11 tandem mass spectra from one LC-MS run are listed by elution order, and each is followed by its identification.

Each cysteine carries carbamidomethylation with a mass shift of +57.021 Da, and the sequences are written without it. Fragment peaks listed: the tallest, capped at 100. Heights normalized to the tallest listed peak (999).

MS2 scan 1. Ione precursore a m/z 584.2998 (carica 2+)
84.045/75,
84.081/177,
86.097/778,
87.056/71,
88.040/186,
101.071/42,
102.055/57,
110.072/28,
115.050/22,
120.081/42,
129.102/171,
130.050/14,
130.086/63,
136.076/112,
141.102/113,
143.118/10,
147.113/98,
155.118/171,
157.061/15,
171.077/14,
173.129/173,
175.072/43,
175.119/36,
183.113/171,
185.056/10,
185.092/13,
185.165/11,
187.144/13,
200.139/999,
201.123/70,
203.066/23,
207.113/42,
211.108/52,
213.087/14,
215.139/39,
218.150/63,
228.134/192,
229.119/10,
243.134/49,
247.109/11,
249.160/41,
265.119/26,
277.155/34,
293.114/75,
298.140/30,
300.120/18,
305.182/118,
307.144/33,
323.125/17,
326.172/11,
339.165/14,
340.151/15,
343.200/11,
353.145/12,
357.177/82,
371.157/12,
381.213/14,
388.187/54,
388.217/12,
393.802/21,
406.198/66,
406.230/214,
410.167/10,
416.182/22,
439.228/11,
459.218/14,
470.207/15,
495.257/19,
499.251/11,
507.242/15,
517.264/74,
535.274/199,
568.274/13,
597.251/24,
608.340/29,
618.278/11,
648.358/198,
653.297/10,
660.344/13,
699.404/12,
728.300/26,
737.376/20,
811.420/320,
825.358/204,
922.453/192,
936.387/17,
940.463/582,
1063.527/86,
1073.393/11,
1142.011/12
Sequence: NIEYIETSAK, near certain
Modified residues: none
Precursor error: +2.7 ppm
Annotated peaks:
- y1, 147.113
- y2, 218.150
- y3, 305.182
- y4, 406.230
- y5, 535.274
- y6, 648.358
- y7, 811.420
- y8, 940.463
- b2, 228.134
- b3, 357.177
- y1-H2O, 129.102
- y1-NH3, 130.086
- y2-NH3, 201.123
- y4-H2O, 388.217
- y5-H2O, 517.264
- y8-H2O, 922.453
- b2-NH3, 211.108
- b3-H2O, 339.165
- b3-NH3, 340.151
- a1, 87.056
- a2, 200.139
- int(IE-CO), 215.139
- int(IE), 243.134
- int(YI-CO), 249.160
- int(EY-CO), 265.119
- int(YI), 277.155
- int(EY), 293.114
- int(IEY-H2O), 388.187
- int(IEY), 406.198
- int(YIET), 507.242
- Imm-E-H2O, 84.045
- Imm-K-NH3, 84.081
- Imm-L/I, 86.097
- Imm-E, 102.055
- Imm-Y, 136.076

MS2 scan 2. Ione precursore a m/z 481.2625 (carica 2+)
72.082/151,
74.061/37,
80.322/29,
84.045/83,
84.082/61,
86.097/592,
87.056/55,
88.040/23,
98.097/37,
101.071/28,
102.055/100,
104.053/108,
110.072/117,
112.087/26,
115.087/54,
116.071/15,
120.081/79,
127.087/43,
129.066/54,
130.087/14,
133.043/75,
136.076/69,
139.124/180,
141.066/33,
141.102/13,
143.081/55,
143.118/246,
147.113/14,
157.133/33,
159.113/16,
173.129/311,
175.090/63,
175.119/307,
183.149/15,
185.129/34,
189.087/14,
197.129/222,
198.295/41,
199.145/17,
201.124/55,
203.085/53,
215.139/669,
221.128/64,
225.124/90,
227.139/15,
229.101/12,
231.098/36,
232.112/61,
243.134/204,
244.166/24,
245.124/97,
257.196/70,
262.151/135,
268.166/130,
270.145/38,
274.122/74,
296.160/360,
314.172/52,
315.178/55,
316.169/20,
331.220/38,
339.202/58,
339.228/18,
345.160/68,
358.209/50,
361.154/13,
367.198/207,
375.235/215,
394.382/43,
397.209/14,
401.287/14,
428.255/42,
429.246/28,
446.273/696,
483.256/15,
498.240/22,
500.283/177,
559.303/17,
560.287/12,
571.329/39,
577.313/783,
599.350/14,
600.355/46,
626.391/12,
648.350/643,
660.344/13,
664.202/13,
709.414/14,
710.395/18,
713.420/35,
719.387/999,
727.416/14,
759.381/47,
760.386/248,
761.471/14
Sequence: ELAAMAISR, near certain
Modified residues: none
Precursor error: +4.4 ppm
From protein: Actin-related protein 2/3 complex subunit 3 (G4VSI1)
Residues: 94-102
Taxon: Schistosoma mansoni
Annotated peaks:
- y1, 175.119
- y2, 262.151
- y3, 375.235
- y4, 446.273
- y5, 577.313
- y6, 648.350
- y7, 719.387
- b2, 243.134
- b3, 314.172
- y2-NH3, 245.124
- y3-NH3, 358.209
- y4-NH3, 429.246
- y5-H2O, 559.303
- y5-NH3, 560.287
- y6-NH3(2+), 316.169
- b2-H2O, 225.124
- b3-H2O, 296.160
- b4-H2O, 367.198
- b5-H2O, 498.240
- a1, 102.055
- a2, 215.139
- int(AA-CO), 115.087
- int(AA), 143.081
- int(LA-CO), 157.133
- int(IS-CO), 173.129
- int(AM-CO), 175.090
- int(LA), 185.129
- int(IS), 201.124
- int(AM), 203.085
- int(AAM), 274.122
- int(AAMA), 345.160
- Imm-E-H2O, 84.045
- Imm-L/I, 86.097
- Imm-M, 104.053
- Imm-R-NH3, 112.087

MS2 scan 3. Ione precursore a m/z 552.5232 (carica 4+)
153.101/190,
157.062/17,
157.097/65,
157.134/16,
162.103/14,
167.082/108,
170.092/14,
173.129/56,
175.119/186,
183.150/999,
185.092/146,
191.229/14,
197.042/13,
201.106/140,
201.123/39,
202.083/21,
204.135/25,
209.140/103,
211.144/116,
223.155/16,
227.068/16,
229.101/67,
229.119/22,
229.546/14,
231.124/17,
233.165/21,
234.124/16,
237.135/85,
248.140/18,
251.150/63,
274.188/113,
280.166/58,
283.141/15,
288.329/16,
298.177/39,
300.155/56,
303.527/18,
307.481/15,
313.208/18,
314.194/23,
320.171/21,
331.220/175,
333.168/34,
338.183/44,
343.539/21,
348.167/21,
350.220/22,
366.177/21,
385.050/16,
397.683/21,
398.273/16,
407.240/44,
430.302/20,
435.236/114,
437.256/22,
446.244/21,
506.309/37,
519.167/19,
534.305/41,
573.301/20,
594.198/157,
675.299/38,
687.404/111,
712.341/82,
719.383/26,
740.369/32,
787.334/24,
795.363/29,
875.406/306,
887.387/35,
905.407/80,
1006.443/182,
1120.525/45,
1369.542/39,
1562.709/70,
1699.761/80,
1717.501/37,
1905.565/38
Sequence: PIPSIHVNSIEDTENDDRR, very likely
Modified residues: none
Precursor error: +1.0 ppm
From protein: Putative troponin I (G4VJ45)
Residues: 2-20
Taxon: Schistosoma mansoni
Annotated peaks:
- y1, 175.119
- y2, 331.220
- y3, 446.244
- y7, 905.407
- y11(2+), 675.299
- y13, 1562.709
- y14, 1699.761
- b2, 211.144
- y2-H2O, 313.208
- y2-NH3, 314.194
- y6-NH3, 787.334
- a2, 183.150
- int(IPS-H2O), 280.166
- int(IPS), 298.177
- int(SIH-H2O), 320.171
- int(SIH), 338.183
- int(IHV), 350.220
- int(PSIH), 435.236
- int(PSIHV), 534.305

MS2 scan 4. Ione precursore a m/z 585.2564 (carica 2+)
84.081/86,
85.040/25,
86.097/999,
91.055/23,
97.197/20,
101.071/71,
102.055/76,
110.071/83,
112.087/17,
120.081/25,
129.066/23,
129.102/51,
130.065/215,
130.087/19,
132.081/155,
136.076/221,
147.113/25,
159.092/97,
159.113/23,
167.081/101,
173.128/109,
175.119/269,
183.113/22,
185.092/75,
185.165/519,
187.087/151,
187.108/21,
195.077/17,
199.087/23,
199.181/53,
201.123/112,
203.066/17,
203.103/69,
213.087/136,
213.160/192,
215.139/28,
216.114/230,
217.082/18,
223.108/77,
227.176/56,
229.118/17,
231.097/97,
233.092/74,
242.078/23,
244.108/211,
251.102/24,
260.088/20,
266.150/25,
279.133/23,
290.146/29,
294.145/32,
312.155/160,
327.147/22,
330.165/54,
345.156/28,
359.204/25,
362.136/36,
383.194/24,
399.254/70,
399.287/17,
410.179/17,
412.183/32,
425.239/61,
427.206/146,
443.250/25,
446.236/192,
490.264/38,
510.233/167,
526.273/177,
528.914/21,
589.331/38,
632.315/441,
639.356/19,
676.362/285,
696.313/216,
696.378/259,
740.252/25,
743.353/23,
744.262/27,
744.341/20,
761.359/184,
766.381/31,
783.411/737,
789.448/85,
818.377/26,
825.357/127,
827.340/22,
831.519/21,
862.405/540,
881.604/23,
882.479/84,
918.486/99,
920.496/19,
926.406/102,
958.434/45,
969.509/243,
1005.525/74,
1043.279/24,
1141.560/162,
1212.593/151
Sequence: GWTEWSTM[+15.9949]R, very likely
Modified residues: oxidation on M8
Precursor error: +0.9 ppm
From protein: Rhodanese domain-containing protein (G4V9X4)
Residues: 172-180
Taxon: Schistosoma mansoni
Annotated peaks:
- y1, 175.119
- y4, 510.233
- y5, 696.313
- y6, 825.357
- y7, 926.406
- b2, 244.108
- b3, 345.156
- y3-CH4SO, 359.204
- y4-CH4SO, 446.236
- y5-CH4SO, 632.315
- y6-CH4SO, 761.359
- y7-CH4SO, 862.405
- b3-H2O, 327.147
- a2, 216.114
- Imm-E, 102.055
- Imm-R-NH3, 112.087
- Imm-W, 159.092
Apparently also in the isolation window: LVETVAGDSVSGIVHDR [z=3] - b2 213.160, y2 290.146, y3 427.206, b4 443.250, y4 526.273, y5 639.356, y6 696.378, y7 783.411, y8 882.479, y9 969.509, y11 1141.560, y12 1212.593

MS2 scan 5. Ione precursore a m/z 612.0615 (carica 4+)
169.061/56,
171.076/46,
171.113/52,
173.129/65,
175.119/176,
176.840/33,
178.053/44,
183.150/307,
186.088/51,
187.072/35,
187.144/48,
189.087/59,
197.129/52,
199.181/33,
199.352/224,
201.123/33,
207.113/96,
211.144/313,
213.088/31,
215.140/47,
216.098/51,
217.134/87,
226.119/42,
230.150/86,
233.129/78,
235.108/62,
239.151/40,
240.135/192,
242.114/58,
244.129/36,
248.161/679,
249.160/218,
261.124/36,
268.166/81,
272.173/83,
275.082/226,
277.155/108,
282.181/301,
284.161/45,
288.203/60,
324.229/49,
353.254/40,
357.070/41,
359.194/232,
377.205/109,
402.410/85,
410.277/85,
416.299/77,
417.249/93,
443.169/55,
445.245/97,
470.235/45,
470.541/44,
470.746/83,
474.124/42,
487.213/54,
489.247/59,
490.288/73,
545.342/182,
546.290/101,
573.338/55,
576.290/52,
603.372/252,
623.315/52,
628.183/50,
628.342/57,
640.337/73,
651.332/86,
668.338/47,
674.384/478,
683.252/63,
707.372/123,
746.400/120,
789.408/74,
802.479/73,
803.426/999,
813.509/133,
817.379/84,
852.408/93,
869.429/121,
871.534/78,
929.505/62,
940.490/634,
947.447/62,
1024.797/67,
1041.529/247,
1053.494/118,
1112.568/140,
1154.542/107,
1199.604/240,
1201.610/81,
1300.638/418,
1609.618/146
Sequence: NCGQKPLAYLTSATHGLQQETK, near certain
Modified residues: only the fixed ones
Precursor error: +2.1 ppm
From protein: Coatomer subunit alpha (A0A5K4F234)
Residues: 787-808
Taxon: Schistosoma mansoni
Annotated peaks:
- y2, 248.161
- y3, 377.205
- y6, 746.400
- y7, 803.426
- y8, 940.490
- y8(2+), 470.746
- y9, 1041.529
- y10, 1112.568
- y11, 1199.604
- y12, 1300.638
- y13(2+), 707.372
- y17(2+), 929.505
- b2, 275.082
- b8, 869.429
- y2-H2O, 230.150
- y3-H2O, 359.194
- y4-H2O(2+), 244.129
- b8-NH3, 852.408
- int(TS-H2O), 171.076
- int(GL), 171.113
- int(PL-CO), 183.150
- int(GQ), 186.088
- int(LT-CO), 187.144
- int(TS), 189.087
- int(LT-H2O), 197.129
- int(AY-CO), 207.113
- int(PL), 211.144
- int(LT), 215.140
- int(AY), 235.108
- int(YL-CO), 249.160
- int(YL), 277.155
- int(PLA), 282.181
- int(KPLA), 410.277
- int(PLAY), 445.245
- int(QQET), 487.213

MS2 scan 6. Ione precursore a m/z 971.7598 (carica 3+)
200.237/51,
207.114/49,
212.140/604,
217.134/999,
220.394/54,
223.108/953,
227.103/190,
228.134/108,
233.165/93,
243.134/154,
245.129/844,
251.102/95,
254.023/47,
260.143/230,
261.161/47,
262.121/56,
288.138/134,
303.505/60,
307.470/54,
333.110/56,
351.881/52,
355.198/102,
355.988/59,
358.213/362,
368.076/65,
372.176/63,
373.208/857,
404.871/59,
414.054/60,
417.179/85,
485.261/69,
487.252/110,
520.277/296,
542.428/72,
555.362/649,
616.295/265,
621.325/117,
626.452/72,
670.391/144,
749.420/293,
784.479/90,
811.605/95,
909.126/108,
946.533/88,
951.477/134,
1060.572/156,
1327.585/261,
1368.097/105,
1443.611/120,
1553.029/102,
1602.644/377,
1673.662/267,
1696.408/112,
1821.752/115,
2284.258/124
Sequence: SYPFLEELNFACDCSESDKTFPEK, very likely
Modified residues: only the fixed ones
Precursor error: +1.9 ppm
Annotated peaks:
- y3, 373.208
- y4, 520.277
- y5, 621.325
- y6, 749.420
- y8, 951.477
- y11, 1327.585
- y13, 1602.644
- b2, 251.102
- y3-H2O, 355.198
- a2, 223.108
- int(PFL), 358.213
- int(LEE), 372.176
- int(LEEL), 485.261
- int(PFLE), 487.252
- int(PFLEE), 616.295

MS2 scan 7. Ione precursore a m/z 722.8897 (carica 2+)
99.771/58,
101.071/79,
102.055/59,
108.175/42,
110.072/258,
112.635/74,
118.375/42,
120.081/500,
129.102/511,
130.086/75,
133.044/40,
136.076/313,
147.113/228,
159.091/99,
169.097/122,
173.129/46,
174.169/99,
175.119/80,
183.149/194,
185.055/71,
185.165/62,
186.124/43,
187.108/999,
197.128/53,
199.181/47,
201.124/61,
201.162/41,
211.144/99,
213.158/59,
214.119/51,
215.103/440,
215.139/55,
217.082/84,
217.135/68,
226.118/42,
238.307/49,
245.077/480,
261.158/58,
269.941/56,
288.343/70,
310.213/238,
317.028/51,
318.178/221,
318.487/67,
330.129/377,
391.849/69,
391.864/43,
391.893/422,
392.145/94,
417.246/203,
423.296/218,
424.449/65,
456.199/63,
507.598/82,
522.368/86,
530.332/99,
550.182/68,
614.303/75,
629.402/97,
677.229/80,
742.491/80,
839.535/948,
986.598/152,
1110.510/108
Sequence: DVDEFPLVLVGNK, near certain
Modified residues: none
Precursor error: +2.7 ppm
From protein: small monomeric GTPase (G4VFV4)
Residues: 105-117
Taxon: Schistosoma mansoni
Annotated peaks:
- y1, 147.113
- y2, 261.158
- y3, 318.178
- y4, 417.246
- y5, 530.332
- y6, 629.402
- y7, 742.491
- y8, 839.535
- y9, 986.598
- b2, 215.103
- b3, 330.129
- y1-H2O, 129.102
- y1-NH3, 130.086
- a2, 187.108
- int(PL-CO), 183.149
- int(PL), 211.144
- int(DE-CO), 217.082
- int(DE), 245.077
- int(PLV), 310.213
- int(DEF), 392.145
- int(PLVL), 423.296
- int(PLVLV), 522.368
- Imm-E, 102.055
- Imm-F, 120.081

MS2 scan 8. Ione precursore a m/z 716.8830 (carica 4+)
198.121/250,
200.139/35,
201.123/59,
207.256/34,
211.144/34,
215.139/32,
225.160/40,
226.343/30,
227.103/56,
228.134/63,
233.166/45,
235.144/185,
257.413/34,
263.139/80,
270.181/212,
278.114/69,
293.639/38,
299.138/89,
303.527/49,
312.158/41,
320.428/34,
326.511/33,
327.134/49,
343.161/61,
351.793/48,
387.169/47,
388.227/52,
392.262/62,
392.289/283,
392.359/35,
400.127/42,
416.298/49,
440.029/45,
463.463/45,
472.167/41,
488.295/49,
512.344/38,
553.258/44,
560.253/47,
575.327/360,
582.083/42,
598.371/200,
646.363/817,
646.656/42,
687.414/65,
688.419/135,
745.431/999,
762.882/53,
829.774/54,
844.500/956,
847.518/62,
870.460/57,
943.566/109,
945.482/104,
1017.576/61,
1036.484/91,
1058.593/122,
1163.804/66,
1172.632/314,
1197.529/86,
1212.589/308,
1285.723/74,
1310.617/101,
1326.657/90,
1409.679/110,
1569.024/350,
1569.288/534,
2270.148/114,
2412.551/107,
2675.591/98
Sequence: AVVYYNPFHIDFLLNDVVVASANKR, very likely
Modified residues: none
Precursor error: +0.3 ppm
From protein: Glucosidase II subunit alpha (G4M039)
Residues: 136-160
Taxon: Schistosoma mansoni
Annotated peaks:
- y4, 488.295
- y5, 575.327
- y6, 646.363
- y7, 745.431
- y8, 844.500
- y9, 943.566
- y10, 1058.593
- y11, 1172.632
- y12, 1285.723
- b3, 270.181
- int(LN-CO), 200.139
- int(LN), 228.134
- int(VY-CO), 235.144
- int(VY), 263.139
- int(YN), 278.114
- int(YY-CO), 299.138
- int(YY), 327.134
- int(LND), 343.161

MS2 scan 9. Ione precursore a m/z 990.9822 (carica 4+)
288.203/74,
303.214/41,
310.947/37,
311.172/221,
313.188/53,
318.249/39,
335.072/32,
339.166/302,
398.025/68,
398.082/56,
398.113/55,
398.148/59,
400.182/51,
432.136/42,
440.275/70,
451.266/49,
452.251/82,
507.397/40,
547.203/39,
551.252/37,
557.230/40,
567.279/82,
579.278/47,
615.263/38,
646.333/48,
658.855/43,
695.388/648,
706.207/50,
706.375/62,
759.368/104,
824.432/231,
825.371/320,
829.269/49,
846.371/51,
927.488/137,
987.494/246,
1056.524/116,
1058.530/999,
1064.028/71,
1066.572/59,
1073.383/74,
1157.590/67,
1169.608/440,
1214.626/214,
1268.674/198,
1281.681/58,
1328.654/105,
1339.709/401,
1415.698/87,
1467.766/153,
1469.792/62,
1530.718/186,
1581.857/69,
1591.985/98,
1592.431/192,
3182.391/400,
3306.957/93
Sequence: VADNPVYLSDLGAAMCSAADTEELQAVLEEMNIHKR, very likely
Modified residues: only the fixed ones
Precursor error: +7.4 ppm
Annotated peaks:
- y2, 303.214
- y3, 440.275
- y7, 927.488
- y8, 1056.524
- y9, 1169.608
- y10, 1268.674
- y11, 1339.709
- y12, 1467.766
- b4, 400.182
- b7, 759.368
- b6-NH3, 579.278
- int(NPV), 311.172
- int(LQA), 313.188

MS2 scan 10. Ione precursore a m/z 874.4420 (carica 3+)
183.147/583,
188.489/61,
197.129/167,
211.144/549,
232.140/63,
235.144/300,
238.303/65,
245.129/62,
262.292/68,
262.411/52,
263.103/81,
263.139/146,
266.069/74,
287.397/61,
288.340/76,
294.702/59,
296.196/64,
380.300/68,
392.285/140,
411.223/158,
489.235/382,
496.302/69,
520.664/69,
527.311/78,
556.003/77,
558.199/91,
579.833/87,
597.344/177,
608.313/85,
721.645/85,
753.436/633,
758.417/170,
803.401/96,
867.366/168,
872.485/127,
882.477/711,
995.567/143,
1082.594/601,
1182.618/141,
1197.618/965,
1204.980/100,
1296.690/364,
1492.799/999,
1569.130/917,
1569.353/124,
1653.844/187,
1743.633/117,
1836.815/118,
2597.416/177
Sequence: VYPLYDFACPVVDSIEGVTHALR, very likely
Modified residues: only the fixed ones
Precursor error: +1.8 ppm
From protein: Proline--tRNA ligase (A0A3Q0KMZ1)
Residues: 357-379
Taxon: Schistosoma mansoni
Annotated peaks:
- y4, 496.302
- y5, 597.344
- y7, 753.436
- y8, 882.477
- y9, 995.567
- y10, 1082.594
- y11, 1197.618
- y12, 1296.690
- y14, 1492.799
- b2, 263.139
- b2-H2O, 245.129
- a2, 235.144
- int(PV), 197.129
- int(PL), 211.144
- int(DF), 263.103
- int(PVV), 296.196
- int(PVVD), 411.223
- int(PLYD), 489.235

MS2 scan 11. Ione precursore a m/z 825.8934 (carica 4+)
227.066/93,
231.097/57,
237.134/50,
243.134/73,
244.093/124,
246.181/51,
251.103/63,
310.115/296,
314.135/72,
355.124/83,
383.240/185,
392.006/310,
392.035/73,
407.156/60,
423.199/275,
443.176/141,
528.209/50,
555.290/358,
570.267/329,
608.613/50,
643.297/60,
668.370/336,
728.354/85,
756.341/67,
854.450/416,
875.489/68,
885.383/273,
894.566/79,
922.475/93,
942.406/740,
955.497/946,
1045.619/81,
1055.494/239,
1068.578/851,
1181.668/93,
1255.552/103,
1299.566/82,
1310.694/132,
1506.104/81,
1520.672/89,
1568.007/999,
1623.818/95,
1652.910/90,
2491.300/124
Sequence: DGHIFWEGLEDQYSPDTEIITWLGDHVK, near certain
Modified residues: none
Precursor error: +1.0 ppm
Annotated peaks:
- y2, 246.181
- y3, 383.240
- y5, 555.290
- y6, 668.370
- y7, 854.450
- y8, 955.497
- y9, 1068.578
- y10, 1181.668
- y11, 1310.694
- y14, 1623.818
- b3, 310.115
- b4, 423.199
- b5, 570.267
- b6, 756.341
- b7, 885.383
- b8, 942.406
- b9, 1055.494
- b11, 1299.566
- a6, 728.354
- int(TE), 231.097
- int(HV), 237.134
- int(LE), 243.134
- int(DQ), 244.093
- int(YS), 251.103
- int(PDT), 314.135
- int(DQY), 407.156
- int(PDTE), 443.176

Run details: Organism: Schistosoma mansoni. Sample details: material: esophageal fragment; time: adult, 45 days after mouse infection. The proteins had been digested by trypsin.